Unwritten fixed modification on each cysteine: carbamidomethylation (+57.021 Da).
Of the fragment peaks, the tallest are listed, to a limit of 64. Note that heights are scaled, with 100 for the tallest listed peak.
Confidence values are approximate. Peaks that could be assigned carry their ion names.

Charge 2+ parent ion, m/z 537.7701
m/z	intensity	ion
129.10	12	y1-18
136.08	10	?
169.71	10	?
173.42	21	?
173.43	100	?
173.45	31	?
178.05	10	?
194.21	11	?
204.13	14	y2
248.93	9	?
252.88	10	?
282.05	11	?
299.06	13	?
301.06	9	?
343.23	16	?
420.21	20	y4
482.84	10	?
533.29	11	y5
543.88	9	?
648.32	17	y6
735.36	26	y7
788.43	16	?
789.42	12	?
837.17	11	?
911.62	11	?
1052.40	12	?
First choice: EPLSDITDGK
Chance of being right: 99%
Modified residues: none; Formula: C45H75N11O19; Cleavages seen: 5 of 9

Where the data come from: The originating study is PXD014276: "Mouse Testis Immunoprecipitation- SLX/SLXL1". In terms of species, the sample is from Mus musculus. Experimental condition: material: testis lysate; treatment: SLX/SLXL1 antibody immunoprecipitation. Protease: trypsin. Fragmentation technique: HCD.